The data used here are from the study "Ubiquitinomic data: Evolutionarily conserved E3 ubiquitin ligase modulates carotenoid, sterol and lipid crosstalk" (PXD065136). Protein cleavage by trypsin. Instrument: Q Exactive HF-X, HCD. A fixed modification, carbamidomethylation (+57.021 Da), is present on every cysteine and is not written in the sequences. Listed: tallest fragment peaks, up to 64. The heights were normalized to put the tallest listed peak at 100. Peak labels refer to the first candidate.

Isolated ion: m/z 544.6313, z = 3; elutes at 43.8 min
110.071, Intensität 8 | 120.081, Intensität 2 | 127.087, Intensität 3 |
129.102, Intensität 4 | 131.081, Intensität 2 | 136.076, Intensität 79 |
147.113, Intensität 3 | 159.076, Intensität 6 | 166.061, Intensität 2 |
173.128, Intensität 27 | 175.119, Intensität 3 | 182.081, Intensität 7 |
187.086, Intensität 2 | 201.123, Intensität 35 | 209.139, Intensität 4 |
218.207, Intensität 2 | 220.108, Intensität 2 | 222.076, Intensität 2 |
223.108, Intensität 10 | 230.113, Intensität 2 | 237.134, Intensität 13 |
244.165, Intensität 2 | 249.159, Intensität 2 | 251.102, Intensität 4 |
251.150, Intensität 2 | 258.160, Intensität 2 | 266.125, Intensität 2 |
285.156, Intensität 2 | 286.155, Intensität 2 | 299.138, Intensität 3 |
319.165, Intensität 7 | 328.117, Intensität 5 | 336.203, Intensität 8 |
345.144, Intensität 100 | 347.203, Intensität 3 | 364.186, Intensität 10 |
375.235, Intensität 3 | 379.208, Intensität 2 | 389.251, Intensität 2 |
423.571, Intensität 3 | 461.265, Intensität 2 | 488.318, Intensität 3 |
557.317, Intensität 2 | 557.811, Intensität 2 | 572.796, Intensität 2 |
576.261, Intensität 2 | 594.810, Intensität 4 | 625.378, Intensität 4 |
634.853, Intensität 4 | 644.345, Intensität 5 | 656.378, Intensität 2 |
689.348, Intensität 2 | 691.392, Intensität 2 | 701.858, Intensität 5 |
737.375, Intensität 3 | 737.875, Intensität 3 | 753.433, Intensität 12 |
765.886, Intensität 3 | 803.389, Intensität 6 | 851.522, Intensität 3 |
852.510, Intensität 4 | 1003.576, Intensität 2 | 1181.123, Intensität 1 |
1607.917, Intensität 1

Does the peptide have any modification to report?
No, none to report.

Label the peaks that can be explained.
175.119 y1; 375.235 y3; 488.318 y4; 625.378 y5; 753.433 y6; 1003.576 y8; 634.853 y10++; 423.571 y10+++; 691.392 y11++; 461.265 y11+++; 251.102 b2; 364.186 b3; 557.317 y9-H2O++; 557.811 y9-NH3++; 223.108 a2; 379.208 internal LHQ; 110.071 imm H; 136.076 imm Y

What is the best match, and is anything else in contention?
SYLHQLHQHILSR, almost certain, 99%